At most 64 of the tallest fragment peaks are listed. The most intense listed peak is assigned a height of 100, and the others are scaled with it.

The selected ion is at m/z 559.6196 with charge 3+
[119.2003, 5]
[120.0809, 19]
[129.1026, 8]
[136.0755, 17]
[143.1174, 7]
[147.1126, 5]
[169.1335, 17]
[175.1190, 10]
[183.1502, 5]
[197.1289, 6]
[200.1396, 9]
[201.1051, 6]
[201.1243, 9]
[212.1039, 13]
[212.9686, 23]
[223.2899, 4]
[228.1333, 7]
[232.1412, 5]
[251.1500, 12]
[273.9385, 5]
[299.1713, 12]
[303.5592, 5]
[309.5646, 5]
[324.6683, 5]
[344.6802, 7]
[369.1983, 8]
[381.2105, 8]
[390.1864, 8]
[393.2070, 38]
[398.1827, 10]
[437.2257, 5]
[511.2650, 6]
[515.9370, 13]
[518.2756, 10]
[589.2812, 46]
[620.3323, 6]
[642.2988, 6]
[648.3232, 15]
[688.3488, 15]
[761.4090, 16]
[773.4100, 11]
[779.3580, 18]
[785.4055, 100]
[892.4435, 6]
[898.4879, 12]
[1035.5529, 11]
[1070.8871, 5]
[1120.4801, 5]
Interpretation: MPNWLHLPVGYHGR
Est. probability: 0.99
Next best: none
Elemental formula: C78H113N23O17S
Share of listed intensity explained: 74%
Bonds covered: 9 of 13
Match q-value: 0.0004
Assigned peaks:
136.0755 → immonium Y
169.1335 → PV-CO internal
175.1190 → y1
197.1289 → PV internal
201.1051 → a2
212.1039 → PN internal
232.1412 → y2
251.1500 → LH internal
344.6802 → y6++
369.1983 → y3
390.1864 → b6++
393.2070 → y7++
398.1827 → PNW internal
437.2257 → WLH internal
511.2650 → PNWL internal
515.9370 → y13+++
518.2756 → y9++
589.2812 → y5
642.2988 → b5
648.3232 → PNWLH internal
688.3488 → y6
761.4090 → PNWLHL internal
773.4100 → y13++
779.3580 → b6
785.4055 → y7
892.4435 → b7
898.4879 → y8
1035.5529 → y9

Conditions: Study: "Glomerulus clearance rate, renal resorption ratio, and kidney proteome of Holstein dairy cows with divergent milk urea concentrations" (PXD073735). The sample was taken from Bos taurus. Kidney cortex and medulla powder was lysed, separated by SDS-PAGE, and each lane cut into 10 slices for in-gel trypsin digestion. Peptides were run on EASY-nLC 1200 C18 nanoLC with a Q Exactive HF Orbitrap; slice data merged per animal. Experimental condition: strain: German Holstein; material: kidney cortex and medulla; medium: total mixed ration, 15% crude protein. The protease used was trypsin. Instrument: Q Exactive HF.